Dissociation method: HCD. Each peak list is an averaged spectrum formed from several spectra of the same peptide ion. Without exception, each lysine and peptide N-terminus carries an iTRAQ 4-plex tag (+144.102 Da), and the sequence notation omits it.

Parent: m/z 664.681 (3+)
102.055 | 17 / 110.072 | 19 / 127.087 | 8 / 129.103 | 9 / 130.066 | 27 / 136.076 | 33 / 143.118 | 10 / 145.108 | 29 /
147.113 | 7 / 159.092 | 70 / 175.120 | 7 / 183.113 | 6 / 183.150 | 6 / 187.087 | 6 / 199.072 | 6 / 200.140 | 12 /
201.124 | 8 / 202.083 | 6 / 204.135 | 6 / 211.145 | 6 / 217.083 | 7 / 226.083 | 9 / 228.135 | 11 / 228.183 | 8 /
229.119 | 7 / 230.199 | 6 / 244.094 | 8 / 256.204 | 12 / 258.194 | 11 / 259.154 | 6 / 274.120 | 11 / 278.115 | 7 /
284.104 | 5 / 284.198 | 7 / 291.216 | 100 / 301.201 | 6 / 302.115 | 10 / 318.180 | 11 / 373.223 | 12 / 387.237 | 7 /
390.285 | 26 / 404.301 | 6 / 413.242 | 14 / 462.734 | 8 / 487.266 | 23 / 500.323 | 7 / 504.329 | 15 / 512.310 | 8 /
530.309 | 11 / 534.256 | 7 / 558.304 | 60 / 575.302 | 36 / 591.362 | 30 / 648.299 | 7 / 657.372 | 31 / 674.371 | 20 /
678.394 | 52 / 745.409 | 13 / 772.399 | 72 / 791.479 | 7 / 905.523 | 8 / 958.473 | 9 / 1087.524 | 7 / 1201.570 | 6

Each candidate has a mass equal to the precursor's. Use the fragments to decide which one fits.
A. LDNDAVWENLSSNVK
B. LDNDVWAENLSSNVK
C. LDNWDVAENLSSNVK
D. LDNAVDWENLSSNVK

Answer: D (LDNAVDWENLSSNVK).

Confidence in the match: 99%
Ions assigned: 291.216 (y1), 390.285 (y2), 504.329 (y3), 591.362 (y4), 678.394 (y5), 791.479 (y6), 905.523 (y7), 258.194 (b1), 373.223 (b2), 487.266 (b3), 558.304 (b4), 657.372 (b5), 772.399 (b6), 958.473 (b7), 1087.524 (b8), 1201.570 (b9), 387.237 (y6-H2O++), 230.199 (a1), 530.309 (a4), 183.113 (int. LS-H2O), 200.140 (int. NL-CO), 201.124 (int. LS), 202.083 (int. SN), 226.083 (int. EN-H2O), 228.135 (int. NL), 244.094 (int. EN), 274.120 (int. DW-CO), 302.115 (int. DW), 102.055 (E immonium), 159.092 (W immonium), 145.108 (intact tag)